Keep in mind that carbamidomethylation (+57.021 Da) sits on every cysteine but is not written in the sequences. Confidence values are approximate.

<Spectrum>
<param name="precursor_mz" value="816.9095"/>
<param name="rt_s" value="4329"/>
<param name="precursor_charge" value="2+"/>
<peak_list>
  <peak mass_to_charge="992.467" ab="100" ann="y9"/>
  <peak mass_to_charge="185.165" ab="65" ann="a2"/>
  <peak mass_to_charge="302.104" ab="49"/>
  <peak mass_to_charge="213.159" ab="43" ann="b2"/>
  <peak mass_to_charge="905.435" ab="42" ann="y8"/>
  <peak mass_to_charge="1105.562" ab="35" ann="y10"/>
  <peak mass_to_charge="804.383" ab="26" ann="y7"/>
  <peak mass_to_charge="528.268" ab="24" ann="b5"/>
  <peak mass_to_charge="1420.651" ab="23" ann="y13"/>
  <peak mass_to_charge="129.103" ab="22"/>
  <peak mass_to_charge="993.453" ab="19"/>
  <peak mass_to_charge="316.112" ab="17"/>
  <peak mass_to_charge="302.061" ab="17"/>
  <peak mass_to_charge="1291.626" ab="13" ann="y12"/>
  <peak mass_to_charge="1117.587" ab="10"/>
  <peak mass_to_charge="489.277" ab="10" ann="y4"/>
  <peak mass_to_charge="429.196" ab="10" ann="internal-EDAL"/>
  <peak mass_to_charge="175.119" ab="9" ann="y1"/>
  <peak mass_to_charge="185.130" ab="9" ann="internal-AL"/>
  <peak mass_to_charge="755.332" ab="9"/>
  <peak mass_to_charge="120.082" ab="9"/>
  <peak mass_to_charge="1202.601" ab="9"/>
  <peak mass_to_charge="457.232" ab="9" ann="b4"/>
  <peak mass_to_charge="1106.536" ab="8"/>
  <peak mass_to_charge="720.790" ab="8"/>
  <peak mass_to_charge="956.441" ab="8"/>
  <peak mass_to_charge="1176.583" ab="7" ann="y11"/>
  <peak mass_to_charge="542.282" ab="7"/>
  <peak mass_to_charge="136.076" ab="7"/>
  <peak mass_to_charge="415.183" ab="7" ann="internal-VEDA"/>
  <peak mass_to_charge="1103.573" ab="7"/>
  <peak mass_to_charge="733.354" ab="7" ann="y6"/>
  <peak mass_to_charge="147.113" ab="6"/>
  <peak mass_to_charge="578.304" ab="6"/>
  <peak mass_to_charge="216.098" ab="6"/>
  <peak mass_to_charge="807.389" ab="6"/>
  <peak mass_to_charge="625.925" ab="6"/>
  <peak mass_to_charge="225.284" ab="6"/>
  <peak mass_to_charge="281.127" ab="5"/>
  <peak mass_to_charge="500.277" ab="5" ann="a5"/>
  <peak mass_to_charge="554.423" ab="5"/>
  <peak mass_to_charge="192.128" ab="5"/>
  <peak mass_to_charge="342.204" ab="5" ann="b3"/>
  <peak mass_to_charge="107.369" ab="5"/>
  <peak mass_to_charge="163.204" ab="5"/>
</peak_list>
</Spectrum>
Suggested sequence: LVEDALSTAEDNISR
Probability: 0.99
Runners-up: none found
Formula: C67H113N19O28; Calculated monoisotopic mass: 1631.8002 Da; Cleavages seen: 10 of 14; Neutral mass: 1631.804 Da

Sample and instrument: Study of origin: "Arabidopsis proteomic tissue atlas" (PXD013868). Taxonomy: Arabidopsis thaliana. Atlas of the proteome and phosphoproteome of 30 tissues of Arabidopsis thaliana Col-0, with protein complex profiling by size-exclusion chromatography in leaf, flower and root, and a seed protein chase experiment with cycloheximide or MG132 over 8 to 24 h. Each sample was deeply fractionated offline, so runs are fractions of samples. Sample conditions: strain: Columbia-0; genotype: wild type. Cleavage enzyme: trypsin. Acquisition details: instrument Q Exactive HF, fragmentation HCD.